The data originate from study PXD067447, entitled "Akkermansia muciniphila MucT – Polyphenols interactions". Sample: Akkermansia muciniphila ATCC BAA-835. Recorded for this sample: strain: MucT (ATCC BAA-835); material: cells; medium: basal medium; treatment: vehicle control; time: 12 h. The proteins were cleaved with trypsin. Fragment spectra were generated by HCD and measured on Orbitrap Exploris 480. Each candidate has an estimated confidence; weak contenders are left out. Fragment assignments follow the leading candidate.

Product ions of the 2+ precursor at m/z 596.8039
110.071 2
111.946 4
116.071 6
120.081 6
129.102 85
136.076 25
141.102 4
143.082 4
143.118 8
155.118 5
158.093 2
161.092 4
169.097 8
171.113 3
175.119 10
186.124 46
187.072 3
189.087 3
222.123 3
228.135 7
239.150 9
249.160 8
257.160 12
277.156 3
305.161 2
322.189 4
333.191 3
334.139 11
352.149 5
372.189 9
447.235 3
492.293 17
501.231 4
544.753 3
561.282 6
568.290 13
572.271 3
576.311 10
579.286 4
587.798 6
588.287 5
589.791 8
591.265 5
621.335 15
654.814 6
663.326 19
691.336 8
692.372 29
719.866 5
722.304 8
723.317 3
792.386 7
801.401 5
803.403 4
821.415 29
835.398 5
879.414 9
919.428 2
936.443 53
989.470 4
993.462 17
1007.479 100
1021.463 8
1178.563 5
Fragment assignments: 175.119 y1 +R, 322.189 y2 +F, 492.293 y4 +GL, 621.335 y5 +E, 692.372 y6 +A, 821.415 y7 +E, 936.443 y8 +D, 1007.479 y9 +A, 568.290 y10++ +K, 186.124 b2 +GK, 257.160 b3 +A, 372.189 b4 +D, 501.231 b5 +E, 572.271 b6 +A, 158.093 y1-NH3, 305.161 y2-NH3, 803.403 y7-H2O, 989.470 y9-H2O, 169.097 b2-NH3, 239.150 b3-H2O, 587.798 parent-H2O++, 588.287 parent-NH3++, 143.118 internal GL-CO, 171.113 internal GL, 187.072 internal AD, 120.081 immonium F
Interpretation: GKADEAEGLFR
Probability correct: 0.99
Modified residues: none
Formula: C51H81N15O18
Backbone bonds with an ion: 9 of 10
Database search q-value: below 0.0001
Protein match: Ancillary SecYEG translocon subunit/Cell division coordinator CpoB TPR domain-containing protein (Amuc_1056, B2UQZ7)
Position in protein: 159-169
Observed mass: 1191.593 Da
Residues whose order the peaks leave open: G8-L9
Likely also present: STYIFGKNSTDSNISR [z=3] - 189.087 b2, 352.149 b3, 576.311 y5, 691.336 y6, 792.386 y7, 879.414 y8, 993.462 y9